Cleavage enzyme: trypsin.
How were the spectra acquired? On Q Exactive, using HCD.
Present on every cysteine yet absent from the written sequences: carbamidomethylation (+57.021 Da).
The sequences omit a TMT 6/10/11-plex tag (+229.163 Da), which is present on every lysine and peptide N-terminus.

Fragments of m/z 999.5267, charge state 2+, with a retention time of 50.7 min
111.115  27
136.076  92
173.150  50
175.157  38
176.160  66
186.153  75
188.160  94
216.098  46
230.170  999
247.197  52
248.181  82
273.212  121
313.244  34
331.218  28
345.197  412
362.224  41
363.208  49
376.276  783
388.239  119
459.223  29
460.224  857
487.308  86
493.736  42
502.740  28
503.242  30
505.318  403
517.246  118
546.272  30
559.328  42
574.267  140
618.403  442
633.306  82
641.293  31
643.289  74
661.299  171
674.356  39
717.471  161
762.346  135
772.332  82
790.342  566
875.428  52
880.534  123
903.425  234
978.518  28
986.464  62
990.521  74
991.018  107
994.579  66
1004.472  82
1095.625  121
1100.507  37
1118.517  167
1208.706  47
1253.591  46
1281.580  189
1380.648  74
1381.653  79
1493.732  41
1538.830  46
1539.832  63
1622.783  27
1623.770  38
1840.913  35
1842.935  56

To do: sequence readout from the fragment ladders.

From precursor m/z 999.5267 and charge 2+, the neutral mass comes to 1997.039 Da.

y-ion series, C-terminus onward, starting at 19.018 (water plus a proton):
y1 376.276: +357.258 = K(+229.16)
y2 505.318: +129.042 = E
y3 618.403: +113.085 = L/I
y4 717.471: +99.068 = V
y5 880.534: +163.063 = Y
y6 994.579: +114.045 = N
y7 1095.625: +101.046 = T
y8 1208.706: +113.081 = L/I
y? 1538.830: +330.124 = an unassigned stretch
Gap between the last y ion and the whole peptide (MH+): 459.22 = a mass that would fit D + D, after taking off the terminal +229.16

b ions read from the N-terminal end; the starting point is a proton (1.007):
b1 345.197: +344.190 = D with the terminal +229.16
b2 460.224: +115.027 = D
b3 517.246: +57.022 = G
b4 574.267: +57.021 = G
b5 661.299: +87.032 = S
b6 790.342: +129.043 = E
b7 903.425: +113.083 = L/I
b8 1004.472: +101.047 = T
b9 1118.517: +114.045 = N
b10 1281.580: +163.063 = Y
b11 1380.648: +99.068 = V
b12 1493.732: +113.084 = L/I
b13 1622.783: +129.051 = E
End of the b ladder to MH+ - H2O: 357.25 = K(+229.16)

matched_peptide = DDGGSEITNYVLEK; calculated_mass = 1997.036 Da. Telling L from I takes more than these masses.

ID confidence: 99%
Annotation:
136.076,immonium Y
216.098,int TN
230.170,cleaved tag
345.197,b1
376.276,y1
460.224,b2
487.308,y2-H2O
505.318,y2
517.246,b3
546.272,a4
574.267,b4
618.403,y3
633.306,a5
643.289,b5-H2O
661.299,b5
717.471,y4
762.346,a6
772.332,b6-H2O
790.342,b6
875.428,a7
880.534,y5
903.425,b7
986.464,b8-H2O
990.521,precursor-H2O²⁺
991.018,precursor-NH3²⁺
994.579,y6
1004.472,b8
1095.625,y7
1100.507,b9-H2O
1118.517,b9
1208.706,y8
1253.591,a10
1281.580,b10
1380.648,b11
1381.653,b11 M+1
1493.732,b12
1538.830,y12
1539.832,y12 M+1
1622.783,b13